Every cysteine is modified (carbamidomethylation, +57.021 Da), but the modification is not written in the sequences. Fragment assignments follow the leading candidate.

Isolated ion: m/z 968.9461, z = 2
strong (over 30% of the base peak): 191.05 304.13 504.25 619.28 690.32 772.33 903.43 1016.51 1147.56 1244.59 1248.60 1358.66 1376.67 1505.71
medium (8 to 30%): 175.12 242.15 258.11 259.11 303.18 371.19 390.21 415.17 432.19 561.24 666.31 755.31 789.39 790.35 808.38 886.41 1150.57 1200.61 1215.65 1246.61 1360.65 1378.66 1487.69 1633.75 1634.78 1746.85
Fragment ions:
b1	191.05
y9	903.43
y10	1016.51
y12	1248.60
y7	690.32
y14	1505.71
y11	1147.56
y13	1376.67
b6-18	772.33
y5	504.25
y13-18	1358.66
b2	304.13
y6	619.28
y8	789.39
b4	561.24
int. IQ	242.15
b6	790.35
int. IQE	371.19
y1	175.12
y16	1746.85
y14-18	1487.69
y9-17	886.41
int. QE	258.11
y15 13C	1634.78
b3-17	415.17
y3	303.18
b3	432.19
y15-18^2+	808.38
y4	390.21
y15	1633.75
Candidate: [Carbamyl]-M[Oxidation]IQEQTMLNVADNSGAR - 90%
PTMs: carbamylation on the N-terminus and oxidation on M1
Formula: C76H129N25O30S2
Calculated monoisotopic mass: 1935.8779 Da
Explained intensity: 88%
Cleavages seen: 15 of 16
Protein match: Large ribosomal subunit protein uL14 (rplN, A0A094XHP3)
Organism: Enterobacter cloacae
Precursor neutral mass: 1935.878 Da
Residues whose order the peaks leave open: G15-A16

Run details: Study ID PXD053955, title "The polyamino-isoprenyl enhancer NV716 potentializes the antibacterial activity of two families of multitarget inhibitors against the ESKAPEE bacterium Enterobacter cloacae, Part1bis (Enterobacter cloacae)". The sample originates from Enterobacter cloacae. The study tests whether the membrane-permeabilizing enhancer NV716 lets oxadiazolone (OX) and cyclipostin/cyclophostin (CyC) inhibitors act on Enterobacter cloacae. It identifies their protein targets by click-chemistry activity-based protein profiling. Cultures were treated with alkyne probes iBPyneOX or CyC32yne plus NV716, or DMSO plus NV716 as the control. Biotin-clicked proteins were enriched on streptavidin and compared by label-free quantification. Proteolytic enzyme: trypsin. The measurements were made on Q Exactive Plus. Fragments with a clear isotope pattern were recalculated as singly charged ions.